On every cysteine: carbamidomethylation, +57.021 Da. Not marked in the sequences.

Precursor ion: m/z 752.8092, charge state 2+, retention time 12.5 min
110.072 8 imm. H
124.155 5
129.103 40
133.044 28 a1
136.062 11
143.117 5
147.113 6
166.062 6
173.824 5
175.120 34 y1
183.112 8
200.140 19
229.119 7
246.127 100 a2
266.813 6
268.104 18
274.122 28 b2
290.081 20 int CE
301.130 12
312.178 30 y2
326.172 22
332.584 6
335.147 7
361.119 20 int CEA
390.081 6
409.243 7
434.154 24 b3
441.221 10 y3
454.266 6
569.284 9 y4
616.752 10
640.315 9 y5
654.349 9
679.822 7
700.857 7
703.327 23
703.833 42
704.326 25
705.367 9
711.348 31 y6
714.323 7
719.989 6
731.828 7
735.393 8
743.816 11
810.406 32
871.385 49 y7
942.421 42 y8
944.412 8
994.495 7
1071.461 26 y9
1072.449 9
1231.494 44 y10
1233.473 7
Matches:
1. CLCEACAAQEHR: secure, 99%
Modifications: only the fixed ones
Precursor error: +1.4 ppm
Bonds covered: 10 of 11
From protein: E3 ubiquitin-protein ligase TRIM47 (TRIM47, Q96LD4)
Location: 199-210
Organism: Homo sapiens
Residues whose order the peaks leave open: C1-L2

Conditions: The sample was sourced from Homo sapiens. Sample details: run type: fraction series; strain: Hep3B; material: cells; health: hepatocellular carcinoma; method: Q Exactive, data-dependent LC-MS/MS; fraction: fraction 18. Note that fragmentation was by HCD.